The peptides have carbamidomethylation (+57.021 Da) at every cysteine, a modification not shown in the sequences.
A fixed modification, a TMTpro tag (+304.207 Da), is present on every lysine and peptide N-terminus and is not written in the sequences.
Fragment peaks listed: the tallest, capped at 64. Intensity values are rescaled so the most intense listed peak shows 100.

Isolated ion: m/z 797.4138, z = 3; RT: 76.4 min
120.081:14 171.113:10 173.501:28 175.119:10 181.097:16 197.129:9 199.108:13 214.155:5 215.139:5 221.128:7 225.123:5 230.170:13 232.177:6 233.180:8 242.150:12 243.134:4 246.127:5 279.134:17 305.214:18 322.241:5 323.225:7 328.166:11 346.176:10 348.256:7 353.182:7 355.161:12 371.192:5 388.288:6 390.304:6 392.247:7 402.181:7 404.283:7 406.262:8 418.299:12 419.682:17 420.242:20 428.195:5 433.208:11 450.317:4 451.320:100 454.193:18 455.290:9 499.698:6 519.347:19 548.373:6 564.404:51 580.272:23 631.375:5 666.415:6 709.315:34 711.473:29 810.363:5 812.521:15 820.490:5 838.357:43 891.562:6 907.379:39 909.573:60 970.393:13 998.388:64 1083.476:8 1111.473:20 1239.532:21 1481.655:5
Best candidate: DCEECIQLEPTFIK
Assignment confidence: 99%
Modifications: only the fixed ones
Chemical formula: C92[13C]14H170N20[15N]4O33S2
Error: +1.7 ppm
Backbone bonds with an ion: 12 of 13
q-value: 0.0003
Taxon: Rattus norvegicus
Precursor neutral mass: 2389.220 Da
Order not shown by the fragments: L8-E9
Peaks accounted for:
- 451.32: y1
- 564.40: y2
- 711.47: y3
- 812.52: y4
- 909.57: y5
- 455.29: y5^2+
- 420.24: b1
- 580.27: b2
- 709.32: b3
- 838.36: b4
- 998.39: b5
- 1111.47: b6
- 1239.53: b7
- 1481.66: b9
- 891.56: y5-H2O
- 631.38: y8-H2O^2+
- 392.25: a1
- 810.36: a4
- 970.39: a5
- 1083.48: a6
- 171.11: internal PT-CO
- 181.10: internal PT-H2O
- 199.11: internal PT
- 214.16: internal IQ-CO
- 215.14: internal LE-CO
- 225.12: internal LE-H2O
- 242.15: internal IQ
- 243.13: internal LE
- 328.17: internal PTF-H2O
- 346.18: internal PTF
- 353.18: internal QLE-H2O
- 371.19: internal QLE
- 402.18: internal CIQ
- 120.08: imm. F
- 305.21: cleaved tag

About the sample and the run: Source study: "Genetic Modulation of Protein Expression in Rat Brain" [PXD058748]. The origin of the sample is Rattus norvegicus. The sample: material: whole brain. Enzyme used for proteolysis: trypsin. Fragmentation was carried out by HCD, with Orbitrap Fusion as the instrument.